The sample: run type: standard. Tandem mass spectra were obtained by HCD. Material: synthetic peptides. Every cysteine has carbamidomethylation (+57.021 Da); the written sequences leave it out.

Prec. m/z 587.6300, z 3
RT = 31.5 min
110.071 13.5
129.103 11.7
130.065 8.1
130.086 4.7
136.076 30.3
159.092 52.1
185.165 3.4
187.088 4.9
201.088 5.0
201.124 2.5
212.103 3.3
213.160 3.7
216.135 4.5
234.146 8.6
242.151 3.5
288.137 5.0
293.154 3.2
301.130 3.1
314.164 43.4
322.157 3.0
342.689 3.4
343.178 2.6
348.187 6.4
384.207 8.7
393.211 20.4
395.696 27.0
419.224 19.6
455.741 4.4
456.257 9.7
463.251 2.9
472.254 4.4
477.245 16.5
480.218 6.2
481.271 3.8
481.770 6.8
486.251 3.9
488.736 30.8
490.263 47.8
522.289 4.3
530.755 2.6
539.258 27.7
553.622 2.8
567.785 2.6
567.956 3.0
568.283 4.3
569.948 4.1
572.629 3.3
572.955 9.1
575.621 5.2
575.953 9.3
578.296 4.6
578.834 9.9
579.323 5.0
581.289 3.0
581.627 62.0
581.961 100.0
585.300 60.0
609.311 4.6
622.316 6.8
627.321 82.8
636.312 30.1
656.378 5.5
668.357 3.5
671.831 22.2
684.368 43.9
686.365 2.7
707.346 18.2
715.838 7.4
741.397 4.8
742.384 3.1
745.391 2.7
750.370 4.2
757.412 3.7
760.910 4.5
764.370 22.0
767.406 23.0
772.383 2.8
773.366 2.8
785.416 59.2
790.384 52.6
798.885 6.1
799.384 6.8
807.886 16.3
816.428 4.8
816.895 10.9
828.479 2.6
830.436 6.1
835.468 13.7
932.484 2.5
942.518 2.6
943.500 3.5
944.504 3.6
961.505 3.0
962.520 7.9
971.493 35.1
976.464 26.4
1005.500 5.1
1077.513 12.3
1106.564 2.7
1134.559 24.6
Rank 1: RDALEVTWYHAANSK (near certain)
PTMs: none
Chemical formula: C78H117N23O24
Share of listed intensity explained: 83%
Residues whose order the peaks leave open: R1-L4
Fragment assignments:
m/z 234.146: y2 +SK
m/z 348.187: y3 +N
m/z 419.224: y4 +A
m/z 490.263: y5 +A
m/z 627.321: y6 +H
m/z 314.164: y6++
m/z 790.384: y7 +Y
m/z 395.696: y7++
m/z 976.464: y8 +W
m/z 488.736: y8++
m/z 1077.513: y9 +T
m/z 539.258: y9++
m/z 456.257: b4
m/z 585.300: b5 +E
m/z 293.154: b5++
m/z 684.368: b6 +V
m/z 342.689: b6++
m/z 785.416: b7 +T
m/z 393.211: b7++
m/z 971.493: b8 +W
m/z 486.251: b8++
m/z 1134.559: b9 +Y
m/z 567.785: b9++
m/z 636.312: b10++ +H
m/z 671.831: b11++ +A
m/z 707.346: b12++ +A
m/z 764.370: b13++ +N
m/z 807.886: b14++ +S
m/z 129.103: y1-H2O
m/z 130.086: y1-NH3
m/z 216.135: y2-H2O
m/z 472.254: y5-H2O
m/z 609.311: y6-H2O
m/z 773.366: y7-NH3
m/z 480.218: y8-NH3++
m/z 767.406: b7-H2O
m/z 384.207: b7-H2O++
m/z 477.245: b8-H2O++
m/z 798.885: b14-H2O++
m/z 656.378: a6
m/z 943.500: a8
m/z 1106.564: a9
m/z 581.627: p-H2O+++
m/z 201.124: VT internal
m/z 288.137: TW internal
m/z 301.130: YH internal
m/z 110.071: H immonium
m/z 136.076: Y immonium
m/z 159.092: W immonium
m/z 581.961: p-H2O+++ M+1
m/z 799.384: b14-H2O++ M+1
m/z 944.504: a8 M+1